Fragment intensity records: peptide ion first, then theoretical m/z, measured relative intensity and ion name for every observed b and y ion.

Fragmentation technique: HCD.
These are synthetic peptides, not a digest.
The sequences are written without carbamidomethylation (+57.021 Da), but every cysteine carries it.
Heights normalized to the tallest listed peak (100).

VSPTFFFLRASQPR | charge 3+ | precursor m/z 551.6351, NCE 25
175.119 1 [y1+]
187.108 17 [b2+]
272.172 1 [y2+]
357.704 1 [y6++]
385.208 1 [b4+]
400.230 1 [y3+]
414.246 1 [y7++]
487.262 1 [y4+]
487.780 3 [y8++]
532.277 1 [b5+]
558.299 1 [y5+]
561.314 9 [y9++]
634.849 25 [y10++]
685.372 23 [y11++]
691.367 1 [b12++]
733.899 100 [y12++]
777.415 17 [y13++]

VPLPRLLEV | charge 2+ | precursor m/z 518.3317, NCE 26
118.086 6 [y1+]
197.128 21 [b2+]
247.129 3 [y2+]
310.213 10 [b3+]
360.213 1 [y3+]
363.729 2 [y6++]
395.271 1 [b7++]
407.265 1 [b4+]
420.271 3 [y7++]
459.792 14 [b8++]
468.797 100 [y8++]
563.366 1 [b5+]
629.398 1 [y5+]
676.450 1 [b6+]
726.451 84 [y6+]
789.535 8 [b7+]
839.535 30 [y7+]
918.577 9 [b8+]
936.588 25 [y8+]

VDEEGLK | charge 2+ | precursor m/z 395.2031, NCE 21
147.113 3 [y1+]
215.103 22 [b2+]
260.197 1 [y2+]
288.155 1 [y5++]
317.218 5 [y3+]
344.145 1 [b3+]
345.669 1 [y6++]
446.261 6 [y4+]
473.188 1 [b4+]
530.209 1 [b5+]
575.304 41 [y5+]
643.293 1 [b6+]
690.330 100 [y6+]

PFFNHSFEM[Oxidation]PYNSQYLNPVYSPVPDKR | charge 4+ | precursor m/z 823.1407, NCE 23
152.111 2 [y2++]
175.119 5 [y1+]
245.128 9 [b2+]
303.214 34 [y2+]
356.211 7 [y6++]
365.669 3 [b6++]
392.197 4 [b3+]
399.727 4 [y7++]
439.203 2 [b7++]
481.259 5 [y8++]
503.725 20 [b8++]
515.294 13 [y4+]
577.242 100 [b9++]
579.319 22 [y10++]
625.769 7 [b10++]
636.341 10 [y11++]
643.299 4 [b5+]
692.883 11 [y12++]
707.300 21 [b11++]
711.415 22 [y6+]
713.029 42 [y18+++]
730.331 4 [b6+]
762.040 11 [y19+++]
764.322 18 [b12++]
774.414 21 [y13++]
798.447 30 [y7+]
805.055 9 [y20+++]
838.444 20 [y14++]
871.867 13 [b14++]
877.399 6 [b7+]
881.960 37 [y15++]
938.981 54 [y16++]
953.399 11 [b15++]
961.510 38 [y8+]
1006.442 13 [b8+]
1020.513 7 [y17++]
1066.962 13 [b17++]
1069.039 45 [y18++]
1153.477 36 [b9+]
1157.631 18 [y10+]
1271.674 5 [y11+]

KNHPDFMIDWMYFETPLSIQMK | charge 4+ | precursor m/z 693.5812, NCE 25
136.075 28 [imm Y]
147.113 6 [y1+]
380.204 6 [b3+]
406.212 5 [y3+]
408.736 74 [y7++]
435.700 8 [b7++]
459.260 17 [y8++]
492.242 12 [b8++]
519.296 7 [y4+]
549.755 9 [b9++]
606.328 23 [y5+]
642.795 22 [b10++]
678.847 4 [y11++]
708.315 52 [b11++]
719.412 11 [y6+]
789.847 69 [b12++]
816.465 100 [y7+]
863.381 29 [b13++]
870.393 4 [b7+]
917.512 30 [y8+]
927.903 39 [b14++]
978.426 17 [b15++]
983.477 6 [b8+]
1046.555 12 [y9+]
1098.504 6 [b9+]
1193.623 9 [y10+]

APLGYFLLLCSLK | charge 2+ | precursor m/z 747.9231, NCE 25
147.113 6 [y1+]
169.097 42 [b2+]
260.197 2 [y2+]
282.181 15 [b3+]
339.203 20 [b4+]
347.229 11 [y3+]
502.266 20 [b5+]
507.260 23 [y4+]
620.344 26 [y5+]
649.334 12 [b6+]
663.878 2 [y11++]
712.405 91 [y12++]
733.428 33 [y6+]
762.419 11 [b7+]
846.512 40 [y7+]
875.503 10 [b8+]
988.587 7 [b9+]
993.580 75 [y8+]
1148.617 1 [b10+]
1156.643 32 [y9+]
1213.665 100 [y10+]
1326.749 55 [y11+]
1423.802 2 [y12+]

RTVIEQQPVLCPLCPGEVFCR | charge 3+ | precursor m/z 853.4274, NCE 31
175.119 10 [y1+]
335.150 4 [y2+]
364.208 4 [b6++]
428.238 14 [b7++]
432.705 10 [y7++]
470.309 9 [b4+]
476.764 14 [b8++]
482.218 9 [y3+]
512.721 8 [y8++]
526.298 10 [b9++]
581.286 8 [y4+]
582.840 3 [b10++]
599.351 12 [b5+]
617.789 14 [y10++]
662.856 3 [b11++]
697.804 9 [y11++]
711.382 3 [b12++]
727.410 14 [b6+]
767.350 9 [y6+]
855.468 56 [b7+]
864.403 100 [y7+]
1024.434 24 [y8+]
1051.589 24 [b9+]
1164.674 26 [b10+]
1234.571 60 [y10+]
1324.704 19 [b11+]
1394.601 16 [y11+]
1507.685 8 [y12+]

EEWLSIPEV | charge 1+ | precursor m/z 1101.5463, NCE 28
259.092 23 [b2+]
344.182 100 [y3+]
445.172 79 [b3+]
457.266 16 [y4+]
558.256 49 [b4+]
645.288 45 [b5+]
758.372 16 [b6+]

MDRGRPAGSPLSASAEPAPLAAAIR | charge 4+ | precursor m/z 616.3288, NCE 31
175.119 4 [y1+]
288.203 1 [y2+]
356.229 30 [y7++]
357.179 1 [b6++]
359.240 1 [y3+]
391.748 1 [y8++]
409.208 1 [b12+++]
430.277 4 [y4+]
440.274 8 [y9++]
461.898 1 [b14+++]
464.725 2 [b9++]
501.314 13 [y5+]
513.251 1 [b10++]
528.591 1 [b16+++]
569.793 9 [b11++]
584.621 1 [b18+++]
613.309 7 [b12++]
614.398 5 [y6+]
616.298 100 [b5+]
616.972 4 [b19+++]
648.828 12 [b13++]
678.346 3 [b21+++]
692.344 15 [b14++]
711.451 34 [y7+]
727.862 21 [b15++]
782.488 4 [y8+]
784.388 3 [b7+]
792.383 50 [b16++]
840.910 2 [b17++]
841.410 1 [b8+]
876.428 14 [b18++]
879.541 27 [y9+]
981.497 2 [b20++]
1008.584 1 [y10+]
1052.534 1 [b22++]

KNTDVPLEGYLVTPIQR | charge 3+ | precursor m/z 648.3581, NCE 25
175.119 3 [y1+]
208.634 1 [y3++]
243.145 1 [b2+]
257.161 15 [y4++]
303.178 2 [y2+]
307.685 10 [y5++]
328.174 6 [b6++]
344.193 1 [b3+]
357.219 1 [y6++]
384.716 2 [b7++]
413.761 3 [y7++]
416.262 2 [y3+]
449.237 5 [b8++]
459.220 2 [b4+]
477.748 15 [b9++]
495.293 1 [y8++]
513.314 65 [y4+]
523.803 1 [y9++]
558.288 36 [b5+]
559.280 29 [b10++]
614.362 100 [y5+]
615.822 22 [b11++]
655.341 2 [b6+]
665.356 7 [b12++]
693.393 6 [y12++]
713.430 100 [y6+]
715.880 8 [b13++]
742.927 1 [y13++]
768.425 10 [b7+]
826.515 32 [y7+]
897.468 11 [b8+]
954.489 35 [b9+]
989.578 3 [y8+]
1046.599 7 [y9+]
1117.552 37 [b10+]
1175.642 2 [y10+]
1230.636 15 [b11+]
1329.705 3 [b12+]
1430.753 1 [b13+]